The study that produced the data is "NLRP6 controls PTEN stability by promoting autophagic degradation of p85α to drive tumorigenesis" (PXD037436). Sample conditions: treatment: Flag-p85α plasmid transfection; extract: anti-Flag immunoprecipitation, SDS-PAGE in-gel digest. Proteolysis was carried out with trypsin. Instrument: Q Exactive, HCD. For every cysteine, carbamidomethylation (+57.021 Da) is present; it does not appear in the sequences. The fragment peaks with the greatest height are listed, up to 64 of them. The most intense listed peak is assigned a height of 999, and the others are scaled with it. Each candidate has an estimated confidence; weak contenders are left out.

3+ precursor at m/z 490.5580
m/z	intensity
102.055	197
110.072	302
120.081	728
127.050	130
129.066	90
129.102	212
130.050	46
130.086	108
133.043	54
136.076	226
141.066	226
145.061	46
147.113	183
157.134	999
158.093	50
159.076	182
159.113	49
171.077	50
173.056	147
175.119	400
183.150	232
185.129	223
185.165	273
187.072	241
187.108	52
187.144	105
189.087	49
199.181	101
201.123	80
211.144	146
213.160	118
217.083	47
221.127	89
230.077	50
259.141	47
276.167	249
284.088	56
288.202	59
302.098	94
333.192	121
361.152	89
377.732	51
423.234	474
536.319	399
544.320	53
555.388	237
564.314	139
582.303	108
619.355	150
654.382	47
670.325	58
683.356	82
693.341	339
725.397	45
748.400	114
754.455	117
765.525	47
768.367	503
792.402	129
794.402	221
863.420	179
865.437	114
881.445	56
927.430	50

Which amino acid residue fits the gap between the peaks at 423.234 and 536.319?
Measured gap 113.085 versus residue mass 113.084: a match to leucine or isoleucine (L/I).

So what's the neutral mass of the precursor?
1468.652 Da. Working: subtract the proton mass 1.00728 from the m/z, then multiply by 3.

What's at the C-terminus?
R, that is, arginine.

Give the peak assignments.
175.119 → y1
276.167 → y2
423.234 → y3
536.319 → y4
683.356 → y5
927.430 → y7
185.129 → b2
158.093 → y1-NH3
259.141 → y2-NH3
619.355 → y5-CH4SO
748.400 → y6-CH4SO
157.134 → a2
230.077 → int GDG
284.088 → int DGE-H2O
302.098 → int DGE
102.055 → E immonium
120.081 → F immonium

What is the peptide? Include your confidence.
AIGDGEDEM[Oxidation]LFTR, 0.99